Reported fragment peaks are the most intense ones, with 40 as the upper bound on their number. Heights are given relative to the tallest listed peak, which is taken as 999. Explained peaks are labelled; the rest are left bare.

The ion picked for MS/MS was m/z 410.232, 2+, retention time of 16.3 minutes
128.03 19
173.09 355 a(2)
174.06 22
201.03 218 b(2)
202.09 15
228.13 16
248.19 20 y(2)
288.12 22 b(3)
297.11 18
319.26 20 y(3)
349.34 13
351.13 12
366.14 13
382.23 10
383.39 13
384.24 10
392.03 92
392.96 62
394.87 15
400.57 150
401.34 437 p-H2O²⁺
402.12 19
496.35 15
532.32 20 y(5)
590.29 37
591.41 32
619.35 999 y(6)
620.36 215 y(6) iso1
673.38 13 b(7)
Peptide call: SISNVATK 99%
Molecular formula: C34H62N10O13
Theoretical neutral mass: 818.4498 Da
Cleavages seen: 5 of 7
Precursor neutral mass: 818.449 Da

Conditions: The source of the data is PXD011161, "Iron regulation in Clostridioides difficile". Sample species: Clostridioides difficile 050-P50-2011. Sample conditions: material: cells (cytoplasmic proteome); genotype: wild type; treatment: high iron; dose: 15 µM iron; time: exponential growth phase; medium: Clostridium difficile minimal medium (CDMM). The digest was prepared with trypsin. Spectra from LTQ Orbitrap Elite, fragmentation method CID. MS2 resolution: low (0.5 m/z tolerance).